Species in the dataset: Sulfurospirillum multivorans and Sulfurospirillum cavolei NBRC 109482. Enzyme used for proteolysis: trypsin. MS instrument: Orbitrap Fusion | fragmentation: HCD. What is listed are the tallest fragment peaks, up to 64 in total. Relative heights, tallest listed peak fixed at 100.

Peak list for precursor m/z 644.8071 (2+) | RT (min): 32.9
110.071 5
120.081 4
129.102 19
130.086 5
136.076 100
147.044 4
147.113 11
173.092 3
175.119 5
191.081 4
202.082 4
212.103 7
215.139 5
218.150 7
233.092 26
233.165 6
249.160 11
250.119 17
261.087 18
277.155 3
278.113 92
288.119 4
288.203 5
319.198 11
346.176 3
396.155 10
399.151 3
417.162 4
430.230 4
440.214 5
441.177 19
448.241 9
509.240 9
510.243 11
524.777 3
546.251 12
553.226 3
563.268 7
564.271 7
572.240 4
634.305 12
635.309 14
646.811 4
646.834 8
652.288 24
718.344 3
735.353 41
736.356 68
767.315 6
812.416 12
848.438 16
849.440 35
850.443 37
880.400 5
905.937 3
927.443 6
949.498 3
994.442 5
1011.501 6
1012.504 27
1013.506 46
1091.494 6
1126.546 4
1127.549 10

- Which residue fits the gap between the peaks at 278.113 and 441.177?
  With a residue mass of 163.063, tyrosine (Y) matches the gap of 163.064.

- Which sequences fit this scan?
    YNYITADETAK, probability 99%

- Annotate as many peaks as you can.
  y1-H2O+ = 129.10, y1-NH3+ = 130.09, immonium Y = 136.08, y1+ = 147.11, TA internal = 173.09, IT internal = 215.14, y2+ = 218.15, YI-CO internal = 249.16, a2+ = 250.12, b2-NH3+ = 261.09, YI internal = 277.16, b2+ = 278.11, TAD internal = 288.12, y3+ = 319.20, TADE internal = 417.16, y4-H2O+ = 430.23, b3+ = 441.18, y4+ = 448.24, y5+ = 563.27, y6+ = 634.31, y7+ = 735.35, y8+ = 848.44, y9+ = 1011.50

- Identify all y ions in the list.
  y1, y2, y3, y4, y5, y6, y7, y8 and y9.

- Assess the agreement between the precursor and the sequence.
  The calculated m/z equals 644.8064; accordingly, the error equals +1.0 ppm.